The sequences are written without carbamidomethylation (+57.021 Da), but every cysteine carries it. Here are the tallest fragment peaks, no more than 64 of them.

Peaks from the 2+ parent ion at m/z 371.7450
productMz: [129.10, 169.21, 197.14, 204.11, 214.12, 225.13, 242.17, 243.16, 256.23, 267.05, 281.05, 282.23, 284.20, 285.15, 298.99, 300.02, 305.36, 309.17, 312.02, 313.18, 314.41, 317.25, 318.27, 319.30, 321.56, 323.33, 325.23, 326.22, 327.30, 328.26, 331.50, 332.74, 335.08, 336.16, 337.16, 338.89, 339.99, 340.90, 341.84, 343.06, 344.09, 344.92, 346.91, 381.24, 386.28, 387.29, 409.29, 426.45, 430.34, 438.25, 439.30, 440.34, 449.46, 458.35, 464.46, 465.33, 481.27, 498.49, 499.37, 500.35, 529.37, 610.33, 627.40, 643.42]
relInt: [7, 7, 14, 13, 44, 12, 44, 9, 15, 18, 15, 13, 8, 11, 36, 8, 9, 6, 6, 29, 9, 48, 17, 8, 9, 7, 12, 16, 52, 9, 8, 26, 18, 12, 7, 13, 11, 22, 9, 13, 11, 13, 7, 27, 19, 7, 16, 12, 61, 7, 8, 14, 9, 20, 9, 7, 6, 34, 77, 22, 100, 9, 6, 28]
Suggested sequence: VNVIIGK, very high, 98%
Elemental formula: C34H63N9O9 | Mass error: +0.8 ppm | Intensity explained: 32% | Cleavages seen: 5 of 6 | Measured neutral mass: 741.475 Da | Order taken from the database: G6-K7
Marked peaks:
204.11,y2 +GK
317.25,y3 +I
430.34,y4 +I
529.37,y5 +V
643.42,y6 +N
214.12,b2 +VN
313.18,b3 +V
129.10,y1-H2O
197.14,b2-NH3
409.29,b4-NH3
285.15,a3

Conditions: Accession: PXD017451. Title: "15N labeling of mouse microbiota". The sample: organism: Mus musculus gut microbiota; material: stool; treatment: 15N-labelled diet; mixture: labelled sample plus unlabelled day 0 reference. The peptides result from digestion with trypsin. The fragmentation method was CID, and the measurements were made on LTQ Orbitrap Elite. The fragment scans are low resolution (about ±0.5 m/z).